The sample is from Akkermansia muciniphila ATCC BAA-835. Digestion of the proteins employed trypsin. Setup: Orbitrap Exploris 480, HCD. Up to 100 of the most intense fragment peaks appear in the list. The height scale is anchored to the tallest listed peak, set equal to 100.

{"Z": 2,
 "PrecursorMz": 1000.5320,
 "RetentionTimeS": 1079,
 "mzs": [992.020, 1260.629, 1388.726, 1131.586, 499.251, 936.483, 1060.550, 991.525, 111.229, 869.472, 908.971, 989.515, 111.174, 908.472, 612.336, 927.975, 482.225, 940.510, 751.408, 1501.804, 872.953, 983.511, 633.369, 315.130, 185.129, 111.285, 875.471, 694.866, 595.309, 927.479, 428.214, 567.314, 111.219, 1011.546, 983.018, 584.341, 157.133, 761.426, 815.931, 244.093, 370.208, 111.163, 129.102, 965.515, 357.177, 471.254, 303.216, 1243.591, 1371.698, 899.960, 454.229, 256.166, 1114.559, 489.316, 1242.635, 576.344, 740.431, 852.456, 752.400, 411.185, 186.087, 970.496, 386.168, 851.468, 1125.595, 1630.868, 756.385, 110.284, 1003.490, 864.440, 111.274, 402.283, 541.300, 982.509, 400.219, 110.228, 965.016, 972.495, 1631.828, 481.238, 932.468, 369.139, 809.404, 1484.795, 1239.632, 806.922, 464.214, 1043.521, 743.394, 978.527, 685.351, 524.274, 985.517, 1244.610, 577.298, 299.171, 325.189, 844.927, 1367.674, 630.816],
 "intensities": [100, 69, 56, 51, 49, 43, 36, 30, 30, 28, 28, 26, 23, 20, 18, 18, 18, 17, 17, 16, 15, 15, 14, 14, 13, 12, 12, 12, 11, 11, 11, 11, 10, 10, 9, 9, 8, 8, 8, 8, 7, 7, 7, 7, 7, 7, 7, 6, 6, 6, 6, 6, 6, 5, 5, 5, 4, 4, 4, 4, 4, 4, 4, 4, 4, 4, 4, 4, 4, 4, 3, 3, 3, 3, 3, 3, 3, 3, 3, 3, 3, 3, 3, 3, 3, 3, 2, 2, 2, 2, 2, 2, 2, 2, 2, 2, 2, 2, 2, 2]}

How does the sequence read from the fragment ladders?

Converting the precursor at m/z 1000.5320 (2+) to neutral mass gives 1999.049 Da.

In the y series, reading runs from the C-terminus and begins at water plus a proton (19.018):
y2 303.216: +284.198 = a mass that would fit K + R
y3 402.283: +99.067 = V
y4 489.316: +87.033 = S
y5 576.344: +87.028 = S
y6 633.369: +57.025 = G
y7 761.426: +128.057 = Q
y8 875.471: +114.045 = N
y9 989.515: +114.044 = N
y10 1060.550: +71.035 = A
y11 1131.586: +71.036 = A
y12 1260.629: +129.043 = E
y13 1388.726: +128.097 = K
y14 1501.804: +113.078 = L/I
Mass difference, last y ion to MH+: 498.25 = a gap (residues unknown)

b ions read from the N-terminal end; the starting point is a proton (1.007):
b2 185.129: +184.122 = a mass that would fit A + L/I
b3 256.166: +71.037 = A
b4 370.208: +114.042 = N
b5 499.251: +129.043 = E
b6 612.336: +113.085 = L/I
b7 740.431: +128.095 = K
b8 869.472: +129.041 = E
b9 940.510: +71.038 = A
b10 1011.546: +71.036 = A
b11 1125.595: +114.049 = N
b12 1239.632: +114.037 = N

Sequence with mass gaps: [gap 184.122]ANELKEAANNQGSSV[gap 284.198]. Leu and Ile weigh the same, so both are written L.

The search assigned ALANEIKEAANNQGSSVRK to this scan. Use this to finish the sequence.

184.122 Da is AL, whose residues add up to 184.121.
284.198 Da is RK, whose residues add up to 284.196.
The whole peptide comes to 1999.045 Da, against 1999.049 measured.

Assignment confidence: high
Identified fragments:
- 303.216: y2
- 402.283: y3
- 489.316: y4
- 576.344: y5
- 633.369: y6
- 761.426: y7
- 875.471: y8
- 989.515: y9
- 1060.550: y10
- 1131.586: y11
- 1260.629: y12
- 630.816: y12^2
- 1388.726: y13
- 694.866: y13^2
- 1501.804: y14
- 751.408: y14^2
- 1630.868: y15
- 815.931: y15^2
- 872.953: y16^2
- 908.472: y17^2
- 965.016: y18^2
- 185.129: b2
- 256.166: b3
- 370.208: b4
- 499.251: b5
- 612.336: b6
- 740.431: b7
- 869.472: b8
- 940.510: b9
- 1011.546: b10
- 1125.595: b11
- 1239.632: b12
- 756.385: b15^2
- 927.479: b18^2
- 129.102: y1-H2O
- 972.495: y9-NH3
- 1043.521: y10-NH3
- 1114.559: y11-NH3
- 1243.591: y12-NH3
- 1371.698: y13-NH3
- 1484.795: y14-NH3
- 806.922: y15-H2O^2
- 864.440: y16-NH3^2
- 899.960: y17-NH3^2
- 481.238: b5-H2O
- 482.225: b5-NH3
- 595.309: b6-NH3
- 851.468: b8-H2O
- 852.456: b8-NH3
- 157.133: a2
- 471.254: a5
- 584.341: a6
- 991.525: p-H2O^2
- 992.020: p-NH3^2
- 186.087: AN internal
- 244.093: NE internal
- 299.171: LAN internal
- 315.130: ANE internal
- 357.177: NEI internal
- 386.168: EAAN internal
- 400.219: KEAA internal
- 428.214: LANE internal
- 908.971: y17^2 isotope
- 927.975: b18^2 isotope
- 965.515: y18^2 isotope